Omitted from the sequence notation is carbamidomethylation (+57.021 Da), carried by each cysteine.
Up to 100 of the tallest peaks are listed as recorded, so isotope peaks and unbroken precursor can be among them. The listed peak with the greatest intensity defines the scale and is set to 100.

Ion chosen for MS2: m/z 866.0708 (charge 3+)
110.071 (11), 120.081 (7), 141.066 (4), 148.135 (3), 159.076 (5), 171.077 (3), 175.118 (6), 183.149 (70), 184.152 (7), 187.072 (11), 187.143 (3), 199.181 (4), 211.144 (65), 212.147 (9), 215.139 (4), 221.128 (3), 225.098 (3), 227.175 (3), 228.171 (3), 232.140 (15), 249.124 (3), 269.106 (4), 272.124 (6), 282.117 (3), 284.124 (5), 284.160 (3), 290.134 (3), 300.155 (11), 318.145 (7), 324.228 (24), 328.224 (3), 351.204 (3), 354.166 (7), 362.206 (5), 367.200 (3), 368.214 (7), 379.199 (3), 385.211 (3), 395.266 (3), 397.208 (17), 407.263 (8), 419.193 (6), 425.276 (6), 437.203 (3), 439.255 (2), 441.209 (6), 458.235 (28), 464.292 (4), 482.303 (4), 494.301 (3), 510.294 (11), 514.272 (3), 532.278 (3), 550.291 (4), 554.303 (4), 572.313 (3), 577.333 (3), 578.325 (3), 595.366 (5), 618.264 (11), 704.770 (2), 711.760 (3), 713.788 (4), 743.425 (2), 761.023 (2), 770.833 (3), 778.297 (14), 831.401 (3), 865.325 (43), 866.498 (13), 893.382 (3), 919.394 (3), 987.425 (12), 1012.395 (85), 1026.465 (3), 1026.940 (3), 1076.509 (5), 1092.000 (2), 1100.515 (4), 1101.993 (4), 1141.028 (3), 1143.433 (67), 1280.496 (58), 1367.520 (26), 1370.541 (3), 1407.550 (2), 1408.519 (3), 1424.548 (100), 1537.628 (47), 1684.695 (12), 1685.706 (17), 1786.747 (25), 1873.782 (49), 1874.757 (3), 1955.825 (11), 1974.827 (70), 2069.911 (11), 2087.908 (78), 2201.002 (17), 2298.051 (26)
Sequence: ADLPLLTSTFLGSHMFSCCPEGR [0.99]
Precursor mass error: -0.6 ppm; Cleavages seen: 18 of 22; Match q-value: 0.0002; Observed mass: 2595.191 Da; Residues the ladder does not order: A1-D2, T7-S8, F16-S17, P20-E21
Ion assignments: 110.071 imm(H) | 120.081 imm(F) | 159.076 a2 | 175.118 y1 | 183.149 int LP-CO | 184.152 int LP-CO+i | 187.072 b2 | 187.143 int LT-CO | 199.181 int LL-CO | 211.144 int LP | 212.147 int LP+i | 215.139 int LT | 221.128 int TF-CO | 225.098 int SH | 227.175 int LL | 232.140 y2 | 249.124 int TF | 269.106 int HM | 272.124 int TST-H2O | 282.117 int GSH | 284.124 int PEG | 290.134 int TST | 300.155 b3 | 324.228 int LPL | 328.224 int LLT | 362.206 int TFL | 379.199 b4-H2O | 397.208 b4 | 425.276 int PLLT | 437.203 int TSTF | 439.255 int DLPL | 441.209 y4-NH3 | 458.235 y4 | 510.294 b5 | 618.264 y5 | 778.297 y6 | 893.382 y15^2 | 987.425 y17^2 | 1012.395 y8 | 1092.000 y19-NH3^2 | 1100.515 y19^2 | 1143.433 y9 | 1280.496 y10 | 1367.520 y11 | 1424.548 y12 | 1537.628 y13 | 1684.695 y14 | 1685.706 y14+i | 1955.825 y17-H2O | 2069.911 y18-NH3

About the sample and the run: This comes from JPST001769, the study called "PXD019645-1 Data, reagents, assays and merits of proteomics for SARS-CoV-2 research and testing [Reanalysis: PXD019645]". Digested with trypsin. The data come from Orbitrap Fusion Lumos.